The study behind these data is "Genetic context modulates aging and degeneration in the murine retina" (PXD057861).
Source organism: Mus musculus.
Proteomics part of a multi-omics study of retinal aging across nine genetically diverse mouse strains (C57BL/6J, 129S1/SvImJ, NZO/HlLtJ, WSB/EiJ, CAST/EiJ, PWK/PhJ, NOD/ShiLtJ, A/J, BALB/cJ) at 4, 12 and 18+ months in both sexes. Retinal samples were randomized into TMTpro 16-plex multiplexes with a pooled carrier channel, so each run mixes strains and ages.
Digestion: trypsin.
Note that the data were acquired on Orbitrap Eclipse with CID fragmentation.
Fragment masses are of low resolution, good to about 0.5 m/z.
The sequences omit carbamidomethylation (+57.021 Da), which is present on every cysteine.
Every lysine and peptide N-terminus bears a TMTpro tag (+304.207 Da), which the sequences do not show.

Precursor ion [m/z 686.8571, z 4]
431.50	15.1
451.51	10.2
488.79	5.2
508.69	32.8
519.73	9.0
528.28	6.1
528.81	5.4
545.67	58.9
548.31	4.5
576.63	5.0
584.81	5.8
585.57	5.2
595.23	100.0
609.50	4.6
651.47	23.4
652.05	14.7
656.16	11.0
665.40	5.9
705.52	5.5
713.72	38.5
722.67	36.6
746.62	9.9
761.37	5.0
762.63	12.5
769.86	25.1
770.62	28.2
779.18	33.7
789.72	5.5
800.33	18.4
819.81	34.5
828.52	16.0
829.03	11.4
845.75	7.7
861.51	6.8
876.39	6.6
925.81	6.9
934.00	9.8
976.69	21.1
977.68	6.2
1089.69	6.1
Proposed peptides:
#1 ISAEGVDIVLDCLCGDNTGK (0.99)
Matched intensity: 65%
Cleavages seen: 13 of 19
Measured neutral mass: 2743.399 Da
Peak identities:
m/z 595.23: b9(2+)
m/z 545.67: b8(2+)
m/z 713.72: y10-18(2+)
m/z 722.67: y10(2+)
m/z 779.18: y11(2+)
m/z 508.69: y2
m/z 651.47: b10(2+)
m/z 976.69: b7
m/z 828.52: y12(2+)
m/z 431.50: b6(2+)
m/z 762.63: b5
m/z 451.51: y1
m/z 845.75: b13(2+)
m/z 925.81: b14(2+)
m/z 977.68: b7 iso1
m/z 1089.69: b8
m/z 705.52: b4
m/z 576.63: b3
m/z 609.50: y3